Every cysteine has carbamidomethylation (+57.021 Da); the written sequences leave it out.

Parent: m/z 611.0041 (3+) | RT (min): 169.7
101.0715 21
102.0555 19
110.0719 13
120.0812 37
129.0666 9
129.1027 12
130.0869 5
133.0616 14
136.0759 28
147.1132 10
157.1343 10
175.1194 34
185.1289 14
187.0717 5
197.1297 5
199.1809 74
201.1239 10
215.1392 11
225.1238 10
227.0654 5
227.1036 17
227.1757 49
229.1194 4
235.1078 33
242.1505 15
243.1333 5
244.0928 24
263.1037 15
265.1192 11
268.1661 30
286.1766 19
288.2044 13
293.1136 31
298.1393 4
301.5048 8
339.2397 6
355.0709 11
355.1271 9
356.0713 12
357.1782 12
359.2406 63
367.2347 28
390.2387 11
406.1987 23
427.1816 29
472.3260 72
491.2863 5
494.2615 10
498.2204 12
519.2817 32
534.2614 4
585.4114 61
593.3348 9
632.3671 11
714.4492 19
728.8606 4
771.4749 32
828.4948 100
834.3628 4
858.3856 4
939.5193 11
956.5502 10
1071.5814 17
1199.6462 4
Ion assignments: y1 +R 175.1194, y2 +L 288.2044, y3 +A 359.2406, y4 +L 472.3260, y5 +L 585.4114, y6 +E 714.4492, y7 +G 771.4749, y8 +G 828.4948, y9 +Q 956.5502, y10 +D 1071.5814, y11 +Q 1199.6462, b2 +LI 227.1757, b3 +Y 390.2387, b4 +E 519.2817, b5 +L 632.3671, y9-NH3 939.5193, a2 199.1809, a4 491.2863, internal LA-CO 157.1343, internal LA 185.1289, internal GE 187.0717, internal EL-CO 215.1392, internal EL-H2O 225.1238, internal LQ 242.1505, internal EL 243.1333, internal QD 244.0928, internal YE-CO 265.1192, internal YE 293.1136, internal LQD 357.1782, internal IYE 406.1987, Imm-Q 101.0715, Imm-E 102.0555, Imm-Y 136.0759
Peptide: LIYELQDQGGELLALR (confidence 0.99)
PTMs: none | Monoisotopic mass: 1829.9887 Da | Intensity explained: 69% | Cleavages seen: 14 of 15 | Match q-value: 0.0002 | From protein: histidine--tRNA ligase (HARS2, A0A8V0Y773) | Taxon: Gallus gallus | Residues the ladder does not order: none

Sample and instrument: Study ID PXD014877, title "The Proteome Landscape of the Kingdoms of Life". The sample: organism: Gallus gallus; fraction: high-pH fraction 7. Proteolytic enzyme: trypsin. Instrument: Q Exactive; fragmentation: HCD.